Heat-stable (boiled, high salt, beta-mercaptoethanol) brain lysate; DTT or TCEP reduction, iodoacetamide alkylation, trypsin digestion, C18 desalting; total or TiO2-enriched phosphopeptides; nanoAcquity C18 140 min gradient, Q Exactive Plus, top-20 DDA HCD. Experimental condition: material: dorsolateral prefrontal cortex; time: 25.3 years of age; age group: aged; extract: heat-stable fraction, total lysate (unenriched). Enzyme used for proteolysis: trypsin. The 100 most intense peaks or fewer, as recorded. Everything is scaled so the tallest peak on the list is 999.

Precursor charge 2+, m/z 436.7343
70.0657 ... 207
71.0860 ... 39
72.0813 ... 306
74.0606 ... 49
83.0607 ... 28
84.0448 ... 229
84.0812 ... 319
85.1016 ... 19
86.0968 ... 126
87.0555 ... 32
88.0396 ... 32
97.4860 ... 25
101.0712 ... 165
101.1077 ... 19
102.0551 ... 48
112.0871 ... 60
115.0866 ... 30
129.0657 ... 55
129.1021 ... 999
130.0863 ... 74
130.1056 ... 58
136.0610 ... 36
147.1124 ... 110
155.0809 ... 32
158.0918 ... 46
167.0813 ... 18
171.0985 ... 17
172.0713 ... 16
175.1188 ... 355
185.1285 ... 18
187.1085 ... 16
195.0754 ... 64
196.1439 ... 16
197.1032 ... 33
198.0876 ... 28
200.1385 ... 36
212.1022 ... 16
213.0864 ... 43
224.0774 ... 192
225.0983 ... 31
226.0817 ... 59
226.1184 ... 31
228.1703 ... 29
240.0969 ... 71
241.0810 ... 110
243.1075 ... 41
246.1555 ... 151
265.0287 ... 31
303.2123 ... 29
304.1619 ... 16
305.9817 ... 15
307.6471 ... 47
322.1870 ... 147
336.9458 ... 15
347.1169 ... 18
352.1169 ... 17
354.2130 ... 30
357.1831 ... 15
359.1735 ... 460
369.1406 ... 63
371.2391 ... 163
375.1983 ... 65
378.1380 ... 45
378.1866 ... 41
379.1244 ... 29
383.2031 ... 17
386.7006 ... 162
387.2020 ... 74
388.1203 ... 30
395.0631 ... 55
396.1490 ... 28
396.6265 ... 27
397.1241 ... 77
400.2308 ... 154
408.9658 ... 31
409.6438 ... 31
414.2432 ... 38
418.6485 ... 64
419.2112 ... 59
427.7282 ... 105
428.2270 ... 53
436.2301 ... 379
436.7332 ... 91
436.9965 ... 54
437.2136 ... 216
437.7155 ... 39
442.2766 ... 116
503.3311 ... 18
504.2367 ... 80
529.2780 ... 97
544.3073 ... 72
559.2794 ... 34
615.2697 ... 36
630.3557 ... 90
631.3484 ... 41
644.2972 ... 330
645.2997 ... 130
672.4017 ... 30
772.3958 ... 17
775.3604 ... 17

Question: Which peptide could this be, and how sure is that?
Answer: QNTSAPVR 0.95

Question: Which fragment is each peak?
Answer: 175.1188 y1; 72.0813 imm V; 84.0448 imm Q-17; 70.0657 imm P; 101.0712 a1; 371.2391 y3; 442.2766 y4; 427.7282 precursor-18^2; 436.7332 precursor^2; 630.3557 y6; 112.0871 imm R-17; 226.0817 b2-17; 428.2270 precursor-18^2 M+1; 74.0606 imm T; 158.0918 y1-17; 243.1075 b2; 87.0555 imm N; 225.0983 b2-18; 354.2130 y3-17